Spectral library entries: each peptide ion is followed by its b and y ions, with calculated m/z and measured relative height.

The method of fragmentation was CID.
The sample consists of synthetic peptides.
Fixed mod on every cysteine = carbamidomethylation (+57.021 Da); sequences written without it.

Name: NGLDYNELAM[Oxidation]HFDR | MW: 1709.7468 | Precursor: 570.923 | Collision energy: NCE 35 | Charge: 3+
172.072[1] "b2"
175.119[1] "y1"
219.111[1] "y3^2+"
285.156[10] "b3"
287.640[1] "y4^2+"
290.146[1] "y2"
361.158[1] "y5^2+"
396.677[5] "y6^2+"
400.183[3] "b4"
437.214[1] "y3"
453.219[4] "y7^2+"
517.740[6] "y8^2+"
563.246[1] "b5"
574.273[1] "y4"
574.761[3] "y9^2+"
637.777[1] "b11^2+"
656.293[24] "y10^2+"
677.289[1] "b6"
711.311[1] "b12^2+"
713.806[100] "y11^2+"
721.309[1] "y5"
768.825[1] "b13^2+"
770.348[22] "y12^2+"
792.346[1] "y6"
798.859[9] "y13^2+"
806.332[1] "b7"
905.430[2] "y7"
919.416[1] "b8"
990.453[1] "b9"
1034.472[1] "y8"
1137.488[1] "b10"
1148.515[1] "y9"
//

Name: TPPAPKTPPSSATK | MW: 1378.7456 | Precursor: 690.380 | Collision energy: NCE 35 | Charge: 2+
199.108[2] "b2"
248.160[3] "y2"
296.160[4] "b3"
319.198[1] "y3"
367.198[20] "b4"
406.230[3] "y4"
444.253[1] "b9^2+"
458.759[1] "y9^2+"
464.250[1] "b5"
493.262[3] "y5"
507.285[26] "y10^2+"
531.285[1] "b11^2+"
542.803[3] "y11^2+"
566.803[6] "b12^2+"
590.314[6] "y6"
591.330[100] "y12^2+"
617.327[9] "b13^2+"
639.856[87] "y13^2+"
693.393[1] "b7"
788.415[16] "y8"
790.446[1] "b8"
887.499[1] "b9"
916.510[4] "y9"
974.531[2] "b10"
1013.563[85] "y10"
1061.563[2] "b11"
1084.600[27] "y11"
1132.600[9] "b12"
1181.652[58] "y12"
1233.647[8] "b13"
1278.705[1] "y13"
//

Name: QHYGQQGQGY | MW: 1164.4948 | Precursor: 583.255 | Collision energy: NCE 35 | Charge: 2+
182.081[17] "y1"
239.103[34] "y2"
266.125[8] "b2"
307.638[1] "b5^2+"
367.161[8] "y3"
400.178[9] "b7^2+"
424.183[22] "y4"
429.188[17] "b3"
464.207[71] "b8^2+"
486.210[6] "b4"
492.718[100] "b9^2+"
519.225[8] "y9^2+"
552.241[45] "y5"
614.268[29] "b5"
680.300[5] "y6"
737.321[9] "y7"
742.327[50] "b6"
799.348[18] "b7"
900.385[43] "y8"
927.407[27] "b8"
984.428[12] "b9"
1037.443[1] "y9"
//

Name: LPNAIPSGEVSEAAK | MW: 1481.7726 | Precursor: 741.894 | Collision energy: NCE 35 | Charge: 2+
211.144[1] "b2"
218.150[1] "y2"
289.187[1] "y3"
325.187[1] "b3"
367.190[1] "y7^2+"
396.224[12] "b4"
418.230[1] "y4"
439.217[1] "y9^2+"
487.743[1] "y10^2+"
505.262[1] "y5"
509.308[21] "b5"
544.285[1] "y11^2+"
579.804[1] "y12^2+"
604.330[1] "y6"
606.361[1] "b6"
636.825[13] "y13^2+"
685.352[6] "y14^2+"
693.393[1] "b7"
733.373[3] "y7"
750.414[1] "b8"
790.394[1] "y8"
877.426[1] "y9"
879.457[1] "b9"
974.479[100] "y10"
978.525[1] "b10"
1065.557[1] "b11"
1087.563[6] "y11"
1158.600[2] "y12"
1194.600[1] "b12"
1265.637[1] "b13"
1272.643[2] "y13"
1336.674[1] "b14"
1369.696[1] "y14"
//